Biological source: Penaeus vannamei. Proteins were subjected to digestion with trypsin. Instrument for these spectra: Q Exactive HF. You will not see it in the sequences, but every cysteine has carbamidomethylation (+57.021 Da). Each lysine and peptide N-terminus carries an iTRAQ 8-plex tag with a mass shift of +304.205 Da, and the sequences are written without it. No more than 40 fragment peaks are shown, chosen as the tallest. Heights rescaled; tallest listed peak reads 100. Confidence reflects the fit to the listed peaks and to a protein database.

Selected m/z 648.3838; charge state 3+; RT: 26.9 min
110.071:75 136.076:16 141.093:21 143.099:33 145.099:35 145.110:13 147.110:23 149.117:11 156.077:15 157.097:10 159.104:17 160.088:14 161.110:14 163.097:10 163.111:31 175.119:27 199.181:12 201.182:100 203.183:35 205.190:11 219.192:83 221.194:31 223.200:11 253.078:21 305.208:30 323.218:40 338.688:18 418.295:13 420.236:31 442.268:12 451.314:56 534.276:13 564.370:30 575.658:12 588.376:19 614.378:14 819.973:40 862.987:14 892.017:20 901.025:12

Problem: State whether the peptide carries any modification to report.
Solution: No modifications to list.

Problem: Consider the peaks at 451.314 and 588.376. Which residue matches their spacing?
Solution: Delta = 137.062; match: histidine (H) (residue mass 137.059).

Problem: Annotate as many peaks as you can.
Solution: 110.071: imm. H; 420.236: b1; 451.314: y1; 534.276: b2; 588.376: y2

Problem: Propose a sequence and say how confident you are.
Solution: DNIFKEHK
Chance of being right: 95%

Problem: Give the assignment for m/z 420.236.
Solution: The peak at m/z 420.236 belongs to b1, i.e. the first residue (D), charge 1+.

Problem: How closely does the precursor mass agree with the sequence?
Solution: The deviation from the calculated m/z of 648.3874 is -5.6 ppm.

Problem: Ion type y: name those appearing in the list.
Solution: y1 and y2.

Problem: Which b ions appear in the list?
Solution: b1 and b2.